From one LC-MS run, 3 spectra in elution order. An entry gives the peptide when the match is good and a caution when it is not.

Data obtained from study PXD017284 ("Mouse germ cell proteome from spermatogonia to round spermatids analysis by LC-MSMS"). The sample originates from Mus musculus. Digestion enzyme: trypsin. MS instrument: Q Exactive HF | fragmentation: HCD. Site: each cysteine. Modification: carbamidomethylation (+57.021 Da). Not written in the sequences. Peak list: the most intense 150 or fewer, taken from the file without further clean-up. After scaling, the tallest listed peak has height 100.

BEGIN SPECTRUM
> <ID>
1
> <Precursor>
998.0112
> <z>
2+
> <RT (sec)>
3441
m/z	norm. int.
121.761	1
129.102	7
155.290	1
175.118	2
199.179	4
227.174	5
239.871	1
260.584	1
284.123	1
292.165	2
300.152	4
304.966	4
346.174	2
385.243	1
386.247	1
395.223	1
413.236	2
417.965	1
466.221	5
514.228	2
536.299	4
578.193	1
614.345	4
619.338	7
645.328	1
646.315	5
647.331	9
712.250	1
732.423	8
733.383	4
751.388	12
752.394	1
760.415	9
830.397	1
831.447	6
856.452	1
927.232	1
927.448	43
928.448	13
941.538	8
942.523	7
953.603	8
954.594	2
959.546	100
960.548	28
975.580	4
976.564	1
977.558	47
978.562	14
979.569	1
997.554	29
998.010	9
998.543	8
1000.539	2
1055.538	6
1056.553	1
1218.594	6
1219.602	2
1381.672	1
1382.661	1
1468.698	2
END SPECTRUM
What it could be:
* LLEGLSYYKPPSPSSAER isolated at M+1 - 0.99
Identified fragments:
175.118: y1
199.179: a2
227.174: b2
300.152: LEG internal
385.243: a4
395.223: b4-H2O
413.236: b4
646.315: y6
830.397: y8
927.448: y9
928.448: y9 iso1
1055.538: y10
1218.594: y11
1219.602: y11 iso1
1381.672: y12
1468.698: y13

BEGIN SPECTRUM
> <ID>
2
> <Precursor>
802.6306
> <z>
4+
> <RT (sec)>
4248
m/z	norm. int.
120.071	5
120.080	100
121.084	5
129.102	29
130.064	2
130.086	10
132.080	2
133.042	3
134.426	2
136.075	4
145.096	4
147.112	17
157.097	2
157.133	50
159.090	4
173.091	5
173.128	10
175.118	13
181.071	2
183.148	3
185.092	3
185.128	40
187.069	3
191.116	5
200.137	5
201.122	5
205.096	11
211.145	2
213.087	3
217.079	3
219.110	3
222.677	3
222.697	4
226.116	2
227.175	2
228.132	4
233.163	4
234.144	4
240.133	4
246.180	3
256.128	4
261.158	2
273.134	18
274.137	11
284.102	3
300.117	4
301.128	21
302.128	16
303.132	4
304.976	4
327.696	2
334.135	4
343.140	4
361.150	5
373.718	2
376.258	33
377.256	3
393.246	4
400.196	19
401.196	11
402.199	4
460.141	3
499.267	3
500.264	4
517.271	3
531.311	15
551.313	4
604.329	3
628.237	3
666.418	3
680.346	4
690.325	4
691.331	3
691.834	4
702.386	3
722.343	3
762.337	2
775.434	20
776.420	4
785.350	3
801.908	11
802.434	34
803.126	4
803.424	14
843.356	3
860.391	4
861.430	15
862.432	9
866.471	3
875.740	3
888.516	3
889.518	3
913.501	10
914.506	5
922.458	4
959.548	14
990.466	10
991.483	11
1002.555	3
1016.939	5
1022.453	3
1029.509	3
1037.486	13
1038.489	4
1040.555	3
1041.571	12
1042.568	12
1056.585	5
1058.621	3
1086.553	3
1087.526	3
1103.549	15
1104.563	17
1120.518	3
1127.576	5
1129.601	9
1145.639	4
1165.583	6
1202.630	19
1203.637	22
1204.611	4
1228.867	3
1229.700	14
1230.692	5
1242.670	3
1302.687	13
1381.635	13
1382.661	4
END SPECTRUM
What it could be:
* LAFGESLM(ox)THAMTFTAVSEKDNQEGTFVK isolated at M+2 - 0.45
* LAFGESLMTHAM(ox)TFTAVSEKDNQEGTFVK isolated at M+2 - 0.45
The site of the modification is ambiguous.
Identified fragments, assuming the first:
120.080: immonium F
121.084: immonium F iso1
129.102: y1-H2O
130.086: y1-NH3
147.112: y1
157.133: a2
185.128: b2
246.180: y2
334.135: FGE internal
393.246: y3
551.313: y5
680.346: y6
922.458: y8
1037.486: y9
1038.489: y9 iso1
1120.518: y20²⁺
1165.583: y10
1381.635: y12

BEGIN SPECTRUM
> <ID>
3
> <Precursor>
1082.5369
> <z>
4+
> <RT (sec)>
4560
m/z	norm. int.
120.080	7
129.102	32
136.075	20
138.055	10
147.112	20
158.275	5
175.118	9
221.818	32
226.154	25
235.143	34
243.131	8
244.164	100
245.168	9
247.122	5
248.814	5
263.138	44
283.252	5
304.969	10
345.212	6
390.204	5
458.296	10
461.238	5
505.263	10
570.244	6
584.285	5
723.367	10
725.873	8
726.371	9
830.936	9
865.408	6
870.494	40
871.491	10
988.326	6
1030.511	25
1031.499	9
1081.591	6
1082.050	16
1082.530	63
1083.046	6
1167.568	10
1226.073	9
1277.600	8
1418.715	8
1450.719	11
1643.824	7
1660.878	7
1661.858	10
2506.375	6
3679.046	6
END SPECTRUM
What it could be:
* YVIEFASTKPASESCLSGSAEHVTLPLPSVHCPISDLTPK isolated at M+2 - 0.90
Identified fragments:
120.080: immonium F
129.102: y1-H2O
136.075: immonium Y
147.112: y1
226.154: y2-H2O
235.143: a2
243.131: IE internal
244.164: y2
245.168: y2 iso1
263.138: b2
345.212: y3
390.204: IEF internal
458.296: y4
461.238: IEFA internal
505.263: b4
584.285: y10²⁺
723.367: b6
725.873: y13²⁺
726.371: y13²⁺ iso1
830.936: y15²⁺
870.494: y8
871.491: y8 iso1
1030.511: y9
1167.568: y10
1226.073: b23²⁺
1450.719: y13
1660.878: y15